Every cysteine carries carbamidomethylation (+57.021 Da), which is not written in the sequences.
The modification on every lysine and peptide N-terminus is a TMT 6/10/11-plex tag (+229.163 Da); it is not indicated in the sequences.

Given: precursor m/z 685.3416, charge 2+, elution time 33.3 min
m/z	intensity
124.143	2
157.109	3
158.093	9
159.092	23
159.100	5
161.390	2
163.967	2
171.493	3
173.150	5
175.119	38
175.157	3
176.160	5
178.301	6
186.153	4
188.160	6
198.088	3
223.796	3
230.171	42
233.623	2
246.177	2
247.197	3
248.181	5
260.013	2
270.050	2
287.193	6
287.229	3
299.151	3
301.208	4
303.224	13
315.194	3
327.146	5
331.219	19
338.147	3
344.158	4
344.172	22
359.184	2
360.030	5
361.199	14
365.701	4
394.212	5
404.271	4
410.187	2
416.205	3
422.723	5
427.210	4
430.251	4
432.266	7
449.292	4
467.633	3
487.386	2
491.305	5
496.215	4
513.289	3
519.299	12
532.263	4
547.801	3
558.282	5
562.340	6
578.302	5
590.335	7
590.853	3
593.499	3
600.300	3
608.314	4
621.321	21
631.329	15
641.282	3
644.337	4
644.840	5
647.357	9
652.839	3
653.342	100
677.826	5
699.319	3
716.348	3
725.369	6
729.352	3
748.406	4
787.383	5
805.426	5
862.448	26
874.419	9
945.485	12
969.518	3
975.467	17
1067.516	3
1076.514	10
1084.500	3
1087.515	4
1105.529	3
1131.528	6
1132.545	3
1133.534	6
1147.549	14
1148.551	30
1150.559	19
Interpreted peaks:
| m/z | ion |
|---|---|
| 175.12 | y1 |
| 361.20 | y2 |
| 331.22 | b1 |
| 432.27 | b2 |
| 519.30 | b3 |
| 590.34 | b4 |
| 647.36 | b5 |
| 748.41 | b6 |
| 805.43 | b7 |
| 862.45 | b8 |
| 157.11 | y1-H2O |
| 158.09 | y1-NH3 |
| 344.17 | y2-NH3 |
| 558.28 | y5-CH4SO |
| 716.35 | y7-CH4SO |
| 787.38 | y8-CH4SO |
| 874.42 | y9-CH4SO |
| 975.47 | y10-CH4SO |
| 945.49 | b9-CH4SO |
| 303.22 | a1 |
| 404.27 | a2 |
| 491.31 | a3 |
| 562.34 | a4 |
| 653.34 | precursor-CH4SO++ |
| 159.09 | immonium W |
| 230.17 | whole tag |
Plausible peptides: {"TTSAGTGGM(ox)WR": "almost certain, 99%"}
Modified residues: oxidation on M9
Formula: C54[13C]4H93N16[15N]O19S
Error: +2.0 ppm
Explained intensity: 55%
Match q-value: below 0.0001

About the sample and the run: Sample species: Mus musculus. Mouse model of Parkinson disease expressing A53T alpha-synuclein was compared with the same model carrying a mild mitochondrial protein import clogger (Ant1 mutant). Detergent-insoluble fractions of spinal cord were analysed by TMT proteomics to find co-aggregating mitochondrial proteins. Sample details: material: spinal cord, Triton X-100 insoluble fraction; extract: 0.5% Triton X-100 insoluble fraction. Protease: trypsin. Data were collected on Orbitrap Fusion Lumos.